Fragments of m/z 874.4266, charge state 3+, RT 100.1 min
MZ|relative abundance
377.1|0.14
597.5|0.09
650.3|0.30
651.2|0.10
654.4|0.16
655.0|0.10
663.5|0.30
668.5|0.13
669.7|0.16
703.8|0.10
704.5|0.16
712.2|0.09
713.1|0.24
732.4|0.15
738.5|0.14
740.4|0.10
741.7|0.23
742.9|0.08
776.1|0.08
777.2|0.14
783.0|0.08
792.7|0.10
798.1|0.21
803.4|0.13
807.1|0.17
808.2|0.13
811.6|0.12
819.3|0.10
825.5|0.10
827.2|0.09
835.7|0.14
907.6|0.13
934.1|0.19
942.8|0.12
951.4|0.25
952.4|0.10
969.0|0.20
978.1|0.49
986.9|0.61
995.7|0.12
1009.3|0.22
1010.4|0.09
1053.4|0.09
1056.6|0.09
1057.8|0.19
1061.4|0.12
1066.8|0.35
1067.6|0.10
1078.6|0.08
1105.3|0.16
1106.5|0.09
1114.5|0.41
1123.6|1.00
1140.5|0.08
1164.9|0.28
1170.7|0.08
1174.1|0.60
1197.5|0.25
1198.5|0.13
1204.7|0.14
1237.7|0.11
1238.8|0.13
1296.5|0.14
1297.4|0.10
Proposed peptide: QTASLIAAGADGLRVGMGSGSAC(+57.02)ITQE
ID confidence: 0.99
PTMs: carbamidomethylation on C23 | Error: -0.2 ppm | Backbone bonds with an ion: 13 of 26 | Observed mass: 2620.258 Da | Order taken from the database: Q1-A7, A8-G12, L13-R14, S19-G20, T25-Q26
Peak annotations: 377.1 [y3], 650.3 [y5], 651.2 [y5 13C], 663.5 [b14^2+], 713.1 [b15^2+], 741.7 [b16^2+], 807.1 [b17^2+], 835.7 [b18^2+], 907.6 [b20^2+], 951.4 [b21^2+], 969.0 [y20^2+], 986.9 [b22^2+], 1009.3 [y10], 1010.4 [y10 13C], 1056.6 [b12], 1066.8 [b23^2+], 1114.5 [b24-H2O^2+ or b24-NH3^2+], 1140.5 [y11], 1197.5 [y12], 1198.5 [y12 13C], 1237.7 [b26^2+], 1296.5 [y13], 1297.4 [y13 13C]

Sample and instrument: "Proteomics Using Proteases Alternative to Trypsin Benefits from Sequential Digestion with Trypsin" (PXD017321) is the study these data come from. Sample origin: Schizosaccharomyces pombe OY26. The sample: strain: oy26; material: whole cell lysate; extract: in-gel digest with GluC. The proteins were cleaved with Glu-C. Spectra were recorded on LTQ Orbitrap Elite using CID fragmentation. Fragments were measured at unit resolution, so match them within 0.5 m/z.